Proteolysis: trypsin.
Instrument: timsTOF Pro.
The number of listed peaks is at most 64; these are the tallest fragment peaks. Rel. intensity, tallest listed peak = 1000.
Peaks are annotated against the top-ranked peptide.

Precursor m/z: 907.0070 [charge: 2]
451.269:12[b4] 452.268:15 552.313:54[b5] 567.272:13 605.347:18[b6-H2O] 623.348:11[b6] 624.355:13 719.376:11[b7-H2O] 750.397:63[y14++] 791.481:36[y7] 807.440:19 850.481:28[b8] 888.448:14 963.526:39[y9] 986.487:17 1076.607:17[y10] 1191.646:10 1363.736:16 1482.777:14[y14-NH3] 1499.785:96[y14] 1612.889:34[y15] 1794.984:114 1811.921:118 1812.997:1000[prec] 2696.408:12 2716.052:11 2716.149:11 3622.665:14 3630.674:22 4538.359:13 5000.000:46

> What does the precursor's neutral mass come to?
1811.999 Da, found by subtracting 1.00728 from the m/z and multiplying the difference by 2.

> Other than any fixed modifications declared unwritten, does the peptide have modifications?
No modification to report.

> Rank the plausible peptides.
SILHTANLGDSGFVIIR (99%)

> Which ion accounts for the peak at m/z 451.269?
m/z 451.269 is labelled b4, which refers to the first 4 residues (SILH), charge 1+.

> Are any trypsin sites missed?
It has none.

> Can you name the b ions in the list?
b4, b5, b6 and b8.

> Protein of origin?
protein disulfide-isomerase (EDS130_LOCUS23746, A0A814U609, Adineta ricciae), residues 676 to 692; it is shared, with other genes numbering 7.